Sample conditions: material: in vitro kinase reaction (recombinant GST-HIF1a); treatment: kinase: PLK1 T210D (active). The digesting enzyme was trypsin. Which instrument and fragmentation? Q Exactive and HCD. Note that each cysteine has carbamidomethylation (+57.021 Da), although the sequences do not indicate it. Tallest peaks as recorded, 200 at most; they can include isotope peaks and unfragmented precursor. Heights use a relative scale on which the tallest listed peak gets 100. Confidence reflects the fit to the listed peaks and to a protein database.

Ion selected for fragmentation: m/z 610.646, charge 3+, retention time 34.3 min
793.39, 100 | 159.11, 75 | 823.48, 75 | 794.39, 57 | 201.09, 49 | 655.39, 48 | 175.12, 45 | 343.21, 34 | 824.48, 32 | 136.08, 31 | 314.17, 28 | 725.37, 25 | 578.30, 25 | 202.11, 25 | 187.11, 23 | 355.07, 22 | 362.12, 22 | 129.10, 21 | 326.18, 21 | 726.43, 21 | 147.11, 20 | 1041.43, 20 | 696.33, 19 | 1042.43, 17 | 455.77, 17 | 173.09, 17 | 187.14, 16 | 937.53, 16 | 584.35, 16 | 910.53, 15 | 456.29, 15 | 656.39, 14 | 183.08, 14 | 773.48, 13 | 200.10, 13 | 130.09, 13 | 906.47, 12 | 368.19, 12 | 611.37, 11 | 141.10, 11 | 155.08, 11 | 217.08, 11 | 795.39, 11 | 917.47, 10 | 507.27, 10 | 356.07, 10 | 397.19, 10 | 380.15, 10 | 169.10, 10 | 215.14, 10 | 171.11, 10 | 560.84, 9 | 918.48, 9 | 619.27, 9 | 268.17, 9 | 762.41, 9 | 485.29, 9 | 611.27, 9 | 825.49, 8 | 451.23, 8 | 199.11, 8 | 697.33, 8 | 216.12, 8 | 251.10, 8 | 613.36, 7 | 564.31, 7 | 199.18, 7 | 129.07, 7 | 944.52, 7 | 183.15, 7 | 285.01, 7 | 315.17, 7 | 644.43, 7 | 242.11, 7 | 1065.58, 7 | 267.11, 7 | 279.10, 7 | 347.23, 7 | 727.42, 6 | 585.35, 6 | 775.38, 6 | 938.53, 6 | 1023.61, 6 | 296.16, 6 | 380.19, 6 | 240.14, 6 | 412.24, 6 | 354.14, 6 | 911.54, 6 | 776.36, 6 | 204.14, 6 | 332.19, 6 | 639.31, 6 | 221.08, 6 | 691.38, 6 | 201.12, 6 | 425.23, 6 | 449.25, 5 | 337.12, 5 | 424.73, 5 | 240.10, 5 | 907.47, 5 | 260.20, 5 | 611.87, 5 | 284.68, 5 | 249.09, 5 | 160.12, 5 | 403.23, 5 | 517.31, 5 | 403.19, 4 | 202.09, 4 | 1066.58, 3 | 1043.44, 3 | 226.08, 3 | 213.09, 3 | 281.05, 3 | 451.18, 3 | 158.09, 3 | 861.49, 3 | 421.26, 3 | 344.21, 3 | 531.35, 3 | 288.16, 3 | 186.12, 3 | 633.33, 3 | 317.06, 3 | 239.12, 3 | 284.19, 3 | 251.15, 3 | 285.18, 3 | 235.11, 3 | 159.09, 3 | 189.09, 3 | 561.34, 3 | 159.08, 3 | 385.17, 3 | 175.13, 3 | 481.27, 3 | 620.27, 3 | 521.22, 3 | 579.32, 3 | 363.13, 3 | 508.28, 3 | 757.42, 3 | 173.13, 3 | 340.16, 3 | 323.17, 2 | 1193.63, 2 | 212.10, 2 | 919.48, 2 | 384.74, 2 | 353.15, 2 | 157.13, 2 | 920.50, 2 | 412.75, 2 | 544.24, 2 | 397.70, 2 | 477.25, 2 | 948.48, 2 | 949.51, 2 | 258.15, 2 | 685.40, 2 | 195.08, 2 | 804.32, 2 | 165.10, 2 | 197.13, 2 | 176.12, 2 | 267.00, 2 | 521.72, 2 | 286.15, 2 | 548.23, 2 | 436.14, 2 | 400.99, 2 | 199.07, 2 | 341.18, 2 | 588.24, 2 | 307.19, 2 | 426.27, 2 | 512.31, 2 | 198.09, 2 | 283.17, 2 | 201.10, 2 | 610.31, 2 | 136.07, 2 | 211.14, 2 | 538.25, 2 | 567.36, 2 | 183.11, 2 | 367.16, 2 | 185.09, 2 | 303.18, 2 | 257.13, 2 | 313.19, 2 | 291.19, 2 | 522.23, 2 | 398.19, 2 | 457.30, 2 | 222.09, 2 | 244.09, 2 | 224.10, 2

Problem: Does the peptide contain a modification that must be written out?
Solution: No modification to report.

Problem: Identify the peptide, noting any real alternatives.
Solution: SVTDYAQQNPAAQIPAR (confident, 99%)

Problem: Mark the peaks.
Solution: [(136.08, "imm Y"), (158.09, "y1-NH3+"), (159.11, "a2+"), (160.12, "a2+ isotope"), (169.10, "b2-H2O+"), (175.12, "y1+"), (176.12, "y1+ isotope"), (187.11, "b2+"), (240.14, "int. PAA"), (288.16, "b3+"), (313.19, "int. AQI"), (326.18, "y3-NH3+"), (340.16, "int. QNP"), (343.21, "y3+"), (344.21, "y3+ isotope"), (368.19, "int. PAAQ"), (380.15, "int. TDY"), (385.17, "b4-H2O+"), (403.19, "b4+"), (412.24, "y8++"), (412.75, "y8++ isotope"), (456.29, "y4+"), (457.30, "y4+ isotope"), (548.23, "b5-H2O+"), (584.35, "y5+"), (585.35, "y5+ isotope"), (619.27, "b6-H2O+"), (620.27, "b6-H2O+ isotope"), (655.39, "y6+"), (656.39, "y6+ isotope"), (726.43, "y7+"), (823.48, "y8+"), (824.48, "y8+ isotope"), (825.49, "y8+ 2nd isotope"), (920.50, "y9-NH3+"), (937.53, "y9+"), (938.53, "y9+ isotope"), (1065.58, "y10+"), (1066.58, "y10+ isotope")]
Further peaks fit a co-eluting peptide: TPLHEIALSIK, charge 2, m/z 611.37; its peaks: y1+ 147.11, b2+ 199.11, y2+ 260.20, y3+ 347.23, b4+ 449.25, y5+ 531.35, y6+ 644.43, b6+ 691.38, b7+ 762.41, y7+ 773.48, y8+ 910.53